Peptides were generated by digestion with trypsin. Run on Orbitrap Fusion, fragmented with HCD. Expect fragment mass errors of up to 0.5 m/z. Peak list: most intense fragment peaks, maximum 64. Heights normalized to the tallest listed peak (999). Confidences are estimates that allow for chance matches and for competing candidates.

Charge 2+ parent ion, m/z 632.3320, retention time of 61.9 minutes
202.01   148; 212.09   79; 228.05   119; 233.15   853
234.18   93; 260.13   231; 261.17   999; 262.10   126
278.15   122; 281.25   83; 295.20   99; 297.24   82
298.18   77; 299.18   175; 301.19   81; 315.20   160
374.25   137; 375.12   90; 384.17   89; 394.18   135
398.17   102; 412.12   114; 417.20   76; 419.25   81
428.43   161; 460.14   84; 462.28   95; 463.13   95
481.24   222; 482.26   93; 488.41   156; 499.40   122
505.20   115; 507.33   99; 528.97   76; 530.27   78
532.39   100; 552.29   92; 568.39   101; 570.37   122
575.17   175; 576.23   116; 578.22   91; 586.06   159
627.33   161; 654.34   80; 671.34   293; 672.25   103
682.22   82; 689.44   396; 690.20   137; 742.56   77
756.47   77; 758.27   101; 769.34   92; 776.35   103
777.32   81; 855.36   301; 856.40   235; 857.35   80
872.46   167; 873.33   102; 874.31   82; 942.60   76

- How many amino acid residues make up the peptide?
  It has 13 residues.

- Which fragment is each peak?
  278.15 y3, 689.44 y8, 776.35 y9, 261.17 b2, 374.25 b3, 488.41 b4, 260.13 y3-H2O, 671.34 y8-H2O, 872.46 y10-H2O, 654.34 b6-H2O, 855.36 b9-H2O, 233.15 a2, 672.25 y8-H2O isotope, 873.33 y10-H2O isotope

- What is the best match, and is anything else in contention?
  LFINSPGGSLSAT
P(correct): 99%

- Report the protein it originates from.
  ATP-dependent Clp protease proteolytic subunit 4, chloroplastic (CLPP4, Q94B60), residues 122 to 134; the same sequence is also encoded elsewhere (other genes: 1).

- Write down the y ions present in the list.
  y3, y8 and y9.

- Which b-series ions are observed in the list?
  b2, b3 and b4.

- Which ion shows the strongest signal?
  You are looking at b2 at m/z 261.17, which corresponds to the first 2 residues (LF), charge 1+.